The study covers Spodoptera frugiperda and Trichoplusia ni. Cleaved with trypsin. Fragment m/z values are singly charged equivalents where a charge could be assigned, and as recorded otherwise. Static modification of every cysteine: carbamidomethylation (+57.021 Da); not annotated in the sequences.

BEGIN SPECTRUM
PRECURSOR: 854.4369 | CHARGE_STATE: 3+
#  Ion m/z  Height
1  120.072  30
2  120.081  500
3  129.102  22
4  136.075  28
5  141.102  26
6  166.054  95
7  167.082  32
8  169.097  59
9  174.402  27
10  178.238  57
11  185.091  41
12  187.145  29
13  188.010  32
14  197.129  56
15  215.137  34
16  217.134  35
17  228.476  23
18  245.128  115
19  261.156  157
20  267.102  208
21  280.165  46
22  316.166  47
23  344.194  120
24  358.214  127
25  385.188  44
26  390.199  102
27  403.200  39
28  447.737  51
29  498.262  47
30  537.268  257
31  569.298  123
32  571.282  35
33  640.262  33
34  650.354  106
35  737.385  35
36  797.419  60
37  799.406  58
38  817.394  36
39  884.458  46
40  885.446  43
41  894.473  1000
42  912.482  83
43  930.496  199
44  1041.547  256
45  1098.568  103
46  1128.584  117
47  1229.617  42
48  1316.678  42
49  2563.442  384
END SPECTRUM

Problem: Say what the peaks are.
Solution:
m/z 120.081: imm. F
m/z 129.102: y1-H2O
m/z 141.102: int. AP-CO
m/z 167.082: int. PS-H2O
m/z 169.097: int. AP
m/z 185.091: int. PS
m/z 187.145: a2
m/z 197.129: b2-H2O
m/z 215.137: b2
m/z 217.134: int. FP-CO
m/z 245.128: int. FP
m/z 261.156: y2
m/z 316.166: int. PAF
m/z 344.194: b3-H2O
m/z 358.214: int. PFI
m/z 390.199: y3
m/z 403.200: int. PAFS
m/z 447.737: y7^2
m/z 537.268: y4
m/z 569.298: int. PSIEAA
m/z 650.354: y5
m/z 797.419: y6
m/z 894.473: y7
m/z 912.482: b9-H2O
m/z 930.496: b9
m/z 1041.547: y8
m/z 1098.568: b11
m/z 1128.584: y9
m/z 1229.617: y10
m/z 1316.678: y11

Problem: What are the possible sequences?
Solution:
#1 ITFPSIEAAPAFSTSFPFIFENK, 99%

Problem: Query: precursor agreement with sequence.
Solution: Error in ppm: 0.0 (calculated m/z 854.4369).

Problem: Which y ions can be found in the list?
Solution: y2, y3, y4, y5, y6, y7, y8, y9, y10 and y11.

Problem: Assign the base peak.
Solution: Assignment for m/z 894.473: y7, i.e. the last 7 residues (PFIFENK), charge 1+.

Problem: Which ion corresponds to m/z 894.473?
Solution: It is y7 at m/z 894.473: the last 7 residues (PFIFENK), charge 1+.